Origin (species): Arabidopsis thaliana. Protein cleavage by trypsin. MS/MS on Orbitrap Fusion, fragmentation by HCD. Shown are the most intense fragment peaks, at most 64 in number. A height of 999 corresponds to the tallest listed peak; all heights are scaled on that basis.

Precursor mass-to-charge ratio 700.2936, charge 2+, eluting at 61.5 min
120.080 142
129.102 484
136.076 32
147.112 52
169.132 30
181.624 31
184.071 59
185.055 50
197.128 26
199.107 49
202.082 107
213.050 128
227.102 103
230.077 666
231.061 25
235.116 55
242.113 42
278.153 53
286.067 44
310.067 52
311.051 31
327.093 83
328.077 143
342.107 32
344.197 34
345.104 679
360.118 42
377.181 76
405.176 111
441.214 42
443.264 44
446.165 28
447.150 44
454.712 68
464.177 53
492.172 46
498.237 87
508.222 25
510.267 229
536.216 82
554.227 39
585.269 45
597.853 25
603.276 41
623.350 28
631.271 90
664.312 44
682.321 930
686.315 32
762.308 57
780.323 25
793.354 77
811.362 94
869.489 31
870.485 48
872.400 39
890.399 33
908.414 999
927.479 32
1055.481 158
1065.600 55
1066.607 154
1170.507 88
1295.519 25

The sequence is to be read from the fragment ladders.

A neutral mass of 1398.573 Da follows from the precursor at m/z 700.2936 with charge 2+.

y ions read from the C-terminal end; the starting point is water plus a proton (19.018):
y1 147.112: +128.094 = K
y2 278.153: +131.041 = M
y3 441.214: +163.061 = Y
y4 498.237: +57.023 = G
y5 585.269: +87.032 = S
y6 682.321: +97.052 = P
y7 811.362: +129.041 = E
y8 908.414: +97.052 = P
y9 1055.481: +147.067 = F
y10 1170.507: +115.026 = D
The gap from the last y ion to the whole peptide (MH+) is 229.07, which corresponds to a gap consistent with D + N

b ladder, read from the N-terminal end, beginning with a proton (1.007):
b2 230.077: +229.070 = a gap consistent with D + N
b3 345.104: +115.027 = D
b4 492.172: +147.068 = F

Partial sequence: [229.070]DFPEPSGYMK.

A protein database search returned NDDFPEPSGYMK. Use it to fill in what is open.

ND accounts for the 229.070 gap (calc. 229.070).
Peptide mass: 1398.576 Da (calculated).

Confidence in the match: 0.99
Interpreted peaks:
120.080	imm(F)
129.102	y1-H2O
136.076	imm(Y)
147.112	y1
199.107	int(PE-CO)
202.082	a2
213.050	b2-NH3
227.102	int(PE)
230.077	b2
231.061	int(DD)
242.113	int(PSG)
278.153	y2
327.093	b3-H2O
328.077	b3-NH3
345.104	b3
405.176	int(PSGY)
441.214	y3
454.712	y8 2+
464.177	a4
492.172	b4
498.237	y4
536.216	int(PSGYM)
585.269	y5
631.271	int(PEPSGY)
664.312	y6-H2O
682.321	y6
793.354	y7-H2O
811.362	y7
890.399	y8-H2O
908.414	y8
1055.481	y9
1170.507	y10